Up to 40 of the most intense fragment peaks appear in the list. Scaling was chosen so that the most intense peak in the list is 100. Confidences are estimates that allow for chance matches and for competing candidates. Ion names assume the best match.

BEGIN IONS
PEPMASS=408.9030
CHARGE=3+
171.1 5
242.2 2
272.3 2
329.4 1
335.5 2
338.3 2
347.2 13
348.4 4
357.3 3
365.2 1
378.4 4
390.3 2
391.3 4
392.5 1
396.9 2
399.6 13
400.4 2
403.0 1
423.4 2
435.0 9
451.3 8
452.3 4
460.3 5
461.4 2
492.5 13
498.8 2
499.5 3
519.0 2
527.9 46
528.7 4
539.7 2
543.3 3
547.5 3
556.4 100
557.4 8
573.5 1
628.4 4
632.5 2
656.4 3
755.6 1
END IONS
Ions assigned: 556.4: y11++; 527.9: y10++; 492.5: y9++; 435.0: y8++; 171.1: b2; 378.4: y7++; 656.4: y6; 357.3: b4; 543.3: y5; 242.2: b3
Peptide call: LGADIVIHSATK [0.99]
Precursor error: -0.2 ppm
Matched intensity: 65%
Backbone bonds with an ion: 7 of 11
Residues the ladder does not order: H8-K12

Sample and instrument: Species listed for the study: Bathymodiolus thermophilus and Bathymodiolus azoricus. Experimental condition: material: gill tissue. Protease used: trypsin. The fragment scans are low resolution (about ±0.5 m/z).